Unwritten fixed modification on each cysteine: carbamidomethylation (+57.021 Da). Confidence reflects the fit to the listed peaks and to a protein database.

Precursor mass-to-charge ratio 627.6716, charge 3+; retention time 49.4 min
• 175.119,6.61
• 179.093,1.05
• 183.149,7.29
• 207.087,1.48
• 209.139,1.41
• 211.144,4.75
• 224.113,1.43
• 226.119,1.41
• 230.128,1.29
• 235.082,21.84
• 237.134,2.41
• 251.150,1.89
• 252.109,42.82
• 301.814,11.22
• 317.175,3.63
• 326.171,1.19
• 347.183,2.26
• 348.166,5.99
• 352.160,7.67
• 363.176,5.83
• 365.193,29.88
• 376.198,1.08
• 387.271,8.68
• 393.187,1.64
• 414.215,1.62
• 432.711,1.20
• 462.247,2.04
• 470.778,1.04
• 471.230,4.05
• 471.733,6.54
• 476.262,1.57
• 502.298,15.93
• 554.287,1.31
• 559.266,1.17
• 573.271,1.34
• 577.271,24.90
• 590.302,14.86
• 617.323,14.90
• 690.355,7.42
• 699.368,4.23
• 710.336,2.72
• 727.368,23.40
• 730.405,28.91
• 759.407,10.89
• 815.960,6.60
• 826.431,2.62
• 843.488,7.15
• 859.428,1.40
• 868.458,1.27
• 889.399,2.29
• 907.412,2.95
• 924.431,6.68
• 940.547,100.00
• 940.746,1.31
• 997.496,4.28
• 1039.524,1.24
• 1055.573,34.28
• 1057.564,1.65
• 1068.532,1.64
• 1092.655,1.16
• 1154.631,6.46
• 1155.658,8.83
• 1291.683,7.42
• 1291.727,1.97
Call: NHLPQHVDPIIDDVIR
Match confidence: almost certain
Precursor mass error: +1.3 ppm
Matched intensity: 85%
Bond coverage: 13 of 15
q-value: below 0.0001
Protein match: Dienelactone hydrolase domain-containing protein (SMACR_09573, A0A8S8Z9P7)
Position in protein: 101-116
Order not shown by the fragments: N1-H2, V14-I15
Fragment annotation:
175.119,y1
183.149,int. LP-CO
209.139,int. HV-CO
211.144,int. LP
224.113,a2
226.119,int. PQ
235.082,b2-NH3
237.134,int. HV
251.150,int. HL
252.109,b2
326.171,int. DPI
347.183,b3-H2O
348.166,b3-NH3
352.160,int. HVD
363.176,int. PQH
365.193,b3
387.271,y3
462.247,b4
470.778,y8(2+)
471.230,b8(2+)
476.262,int. HLPQ
502.298,y4
573.271,b5-NH3
577.271,int. PQHVD
590.302,b5
617.323,y5
690.355,b12(2+)
699.368,a6
710.336,b6-NH3
727.368,b6
730.405,y6
826.431,b7
843.488,y7
924.431,b8-NH3
940.547,y8
1055.573,y9
1154.631,y10
1291.683,y11

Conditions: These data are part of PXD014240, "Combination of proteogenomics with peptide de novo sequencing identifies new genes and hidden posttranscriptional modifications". Organism: Sordaria macrospora. Conditions of this sample: strain: R19027 (wild type); genotype: wild type; genome: PRJNA391581; material: mycelium; time: 7 days; medium: BMM liquid medium; method: trypsin digestion, pH 8. The proteins had been digested by trypsin.